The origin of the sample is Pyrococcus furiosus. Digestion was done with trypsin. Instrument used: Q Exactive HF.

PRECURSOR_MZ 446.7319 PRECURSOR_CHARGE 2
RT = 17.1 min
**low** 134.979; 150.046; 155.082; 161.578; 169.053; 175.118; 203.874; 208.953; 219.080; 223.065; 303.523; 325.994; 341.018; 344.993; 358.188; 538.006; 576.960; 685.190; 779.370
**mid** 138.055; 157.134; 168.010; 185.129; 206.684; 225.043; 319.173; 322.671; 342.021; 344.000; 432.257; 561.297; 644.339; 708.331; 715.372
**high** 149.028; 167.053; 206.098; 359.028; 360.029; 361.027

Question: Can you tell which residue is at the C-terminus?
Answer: R, that is, arginine.

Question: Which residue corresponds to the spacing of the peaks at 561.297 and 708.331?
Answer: The gap is 147.034, which matches methionine (M) with oxidation, residue mass 147.035.

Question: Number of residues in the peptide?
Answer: Number of residues: 8.

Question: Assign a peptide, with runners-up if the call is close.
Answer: LAM(+15.99)ELSGR
Match probability: 0.99

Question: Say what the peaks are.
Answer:
y1 175.12
y3 319.17
y4 432.26
y5 561.30
y6 708.33
y7 779.37
b2 185.13
y6-CH4SO 644.34
y7-CH4SO 715.37
a2 157.13